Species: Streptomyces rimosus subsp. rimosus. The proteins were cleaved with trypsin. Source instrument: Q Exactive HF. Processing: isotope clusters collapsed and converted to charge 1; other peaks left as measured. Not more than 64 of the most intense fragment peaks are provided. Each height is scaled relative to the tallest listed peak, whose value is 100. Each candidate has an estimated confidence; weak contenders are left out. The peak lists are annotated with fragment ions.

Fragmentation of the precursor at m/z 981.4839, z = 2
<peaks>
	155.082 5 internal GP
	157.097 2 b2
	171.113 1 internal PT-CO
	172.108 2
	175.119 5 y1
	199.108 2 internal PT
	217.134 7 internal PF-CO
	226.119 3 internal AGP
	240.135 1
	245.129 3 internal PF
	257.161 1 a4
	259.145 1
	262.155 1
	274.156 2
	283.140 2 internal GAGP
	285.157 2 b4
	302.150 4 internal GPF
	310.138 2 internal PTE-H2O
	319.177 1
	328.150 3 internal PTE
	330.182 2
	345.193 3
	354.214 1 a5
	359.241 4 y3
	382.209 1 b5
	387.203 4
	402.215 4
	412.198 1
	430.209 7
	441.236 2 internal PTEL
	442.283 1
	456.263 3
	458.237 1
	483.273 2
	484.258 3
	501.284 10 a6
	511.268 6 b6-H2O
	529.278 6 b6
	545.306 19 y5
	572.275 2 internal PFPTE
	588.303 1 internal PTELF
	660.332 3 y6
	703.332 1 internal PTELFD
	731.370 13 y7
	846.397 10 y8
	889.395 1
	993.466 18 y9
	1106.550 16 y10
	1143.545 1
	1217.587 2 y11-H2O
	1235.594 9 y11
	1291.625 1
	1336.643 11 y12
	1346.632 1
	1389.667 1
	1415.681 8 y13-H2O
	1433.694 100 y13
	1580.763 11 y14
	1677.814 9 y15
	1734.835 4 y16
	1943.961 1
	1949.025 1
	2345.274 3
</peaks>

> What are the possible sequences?
VGAGPFPTELFDADGEALR - 99%

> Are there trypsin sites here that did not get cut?
No site was missed.

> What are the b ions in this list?
b2, b4, b5 and b6.

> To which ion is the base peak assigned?
The ion at m/z 1433.694 is y13, corresponding to the last 13 residues (PTELFDADGEALR), charge 1+.